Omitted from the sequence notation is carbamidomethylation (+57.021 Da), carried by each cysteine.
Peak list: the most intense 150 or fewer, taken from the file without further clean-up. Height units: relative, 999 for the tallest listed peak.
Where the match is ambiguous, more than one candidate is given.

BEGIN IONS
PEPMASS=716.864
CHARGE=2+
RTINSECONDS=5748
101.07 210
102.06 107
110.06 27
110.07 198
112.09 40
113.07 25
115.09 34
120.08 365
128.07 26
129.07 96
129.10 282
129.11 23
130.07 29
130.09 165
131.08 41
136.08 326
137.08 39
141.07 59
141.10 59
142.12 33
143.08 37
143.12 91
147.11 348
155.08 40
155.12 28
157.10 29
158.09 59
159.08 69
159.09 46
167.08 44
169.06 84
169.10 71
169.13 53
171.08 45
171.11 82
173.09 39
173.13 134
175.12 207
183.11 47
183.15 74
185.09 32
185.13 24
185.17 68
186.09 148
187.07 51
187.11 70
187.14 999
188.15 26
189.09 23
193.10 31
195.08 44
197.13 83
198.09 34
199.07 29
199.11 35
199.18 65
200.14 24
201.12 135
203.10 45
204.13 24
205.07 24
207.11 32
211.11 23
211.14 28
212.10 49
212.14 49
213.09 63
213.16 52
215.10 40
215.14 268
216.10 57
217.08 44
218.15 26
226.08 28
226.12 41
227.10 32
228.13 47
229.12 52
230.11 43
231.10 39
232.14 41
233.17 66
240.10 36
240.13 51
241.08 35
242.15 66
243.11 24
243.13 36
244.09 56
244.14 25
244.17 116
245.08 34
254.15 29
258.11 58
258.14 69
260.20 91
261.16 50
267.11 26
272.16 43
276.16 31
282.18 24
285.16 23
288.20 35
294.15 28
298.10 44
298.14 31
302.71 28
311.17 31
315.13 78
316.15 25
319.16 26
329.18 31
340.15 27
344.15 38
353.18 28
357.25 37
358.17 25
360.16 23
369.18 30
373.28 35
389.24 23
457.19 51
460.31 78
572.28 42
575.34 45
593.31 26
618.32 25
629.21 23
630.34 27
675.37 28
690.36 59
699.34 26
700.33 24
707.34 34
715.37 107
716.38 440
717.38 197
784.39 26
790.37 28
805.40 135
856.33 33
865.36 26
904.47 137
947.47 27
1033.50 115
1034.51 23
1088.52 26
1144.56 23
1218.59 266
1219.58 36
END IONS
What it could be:
1. TIGQEVDDDSLLK | secure, 99%
Modifications: none
Chemical formula: C60H101N15O25
Calculated monoisotopic mass: 1431.7093 Da
Bonds covered: 11 of 12
What each peak is: 101.07 is immonium Q | 102.06 is immonium E | 129.10 is y1-H2O | 130.09 is y1-NH3 | 147.11 is y1 | 187.14 is a2 | 188.15 is a2+i | 197.13 is b2-H2O | 215.14 is b2 | 244.17 is a3 | 254.15 is b3-H2O | 260.20 is y2 | 272.16 is b3 | 298.14 is DSL-H2O internal | 315.13 is GQE internal | 316.15 is DSL internal | 344.15 is EVD internal | 373.28 is y3 | 460.31 is y4 | 572.28 is y10-H2O²⁺ | 575.34 is y5 | 690.36 is y6 | 805.40 is y7 | 904.47 is y8 | 1033.50 is y9 | 1034.51 is y9+i | 1144.56 is y10-NH3 | 1218.59 is y11 | 1219.58 is y11+i

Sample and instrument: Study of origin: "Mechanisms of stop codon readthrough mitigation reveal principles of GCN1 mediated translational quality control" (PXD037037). Organisms in this study: Caenorhabditis elegans and Homo sapiens. Proteins were proteolysed with trypsin. How were the spectra acquired? On Q Exactive HF, using HCD.